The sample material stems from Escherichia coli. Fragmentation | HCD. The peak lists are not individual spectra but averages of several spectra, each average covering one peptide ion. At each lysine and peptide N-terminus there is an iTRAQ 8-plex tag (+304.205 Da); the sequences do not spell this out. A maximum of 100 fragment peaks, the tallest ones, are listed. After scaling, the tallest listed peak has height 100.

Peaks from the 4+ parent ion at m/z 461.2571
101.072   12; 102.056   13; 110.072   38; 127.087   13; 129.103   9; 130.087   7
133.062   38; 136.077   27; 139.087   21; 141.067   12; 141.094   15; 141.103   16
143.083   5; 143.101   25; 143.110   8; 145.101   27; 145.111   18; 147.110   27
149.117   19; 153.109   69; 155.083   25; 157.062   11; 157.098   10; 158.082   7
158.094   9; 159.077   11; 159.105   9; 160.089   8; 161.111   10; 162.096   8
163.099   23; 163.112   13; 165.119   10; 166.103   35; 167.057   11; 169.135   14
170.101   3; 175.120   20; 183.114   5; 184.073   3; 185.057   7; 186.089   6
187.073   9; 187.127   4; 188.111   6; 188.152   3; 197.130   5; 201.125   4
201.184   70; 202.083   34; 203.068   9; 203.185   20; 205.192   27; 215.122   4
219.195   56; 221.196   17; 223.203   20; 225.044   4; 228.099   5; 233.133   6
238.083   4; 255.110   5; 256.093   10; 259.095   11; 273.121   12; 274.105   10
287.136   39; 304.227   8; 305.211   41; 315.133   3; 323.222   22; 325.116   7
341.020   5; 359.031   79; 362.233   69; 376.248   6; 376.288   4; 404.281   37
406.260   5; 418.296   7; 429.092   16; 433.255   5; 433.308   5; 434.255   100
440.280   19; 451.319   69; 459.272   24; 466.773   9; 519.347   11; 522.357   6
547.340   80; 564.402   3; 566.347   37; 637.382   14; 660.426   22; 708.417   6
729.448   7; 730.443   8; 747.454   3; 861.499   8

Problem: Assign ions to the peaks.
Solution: [(434.26, "b1"), (547.34, "b2"), (451.32, "y1"), (305.21, "cleaved tag"), (566.35, "y2"), (660.43, "b3"), (637.38, "y3"), (102.06, "immonium E"), (519.35, "a2"), (861.50, "b5"), (729.45, "b4-18"), (708.42, "y4"), (433.31, "y1-18"), (406.26, "a1"), (747.45, "b4")]

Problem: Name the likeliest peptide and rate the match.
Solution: ELISNASDAADK
Assignment confidence: 99%

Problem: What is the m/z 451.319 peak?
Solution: The peak at m/z 451.319 belongs to y1, i.e. the last residue (K), charge 1+.

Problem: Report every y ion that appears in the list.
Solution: y1, y2, y3 and y4.

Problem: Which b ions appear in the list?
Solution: b1, b2, b3, b4 and b5.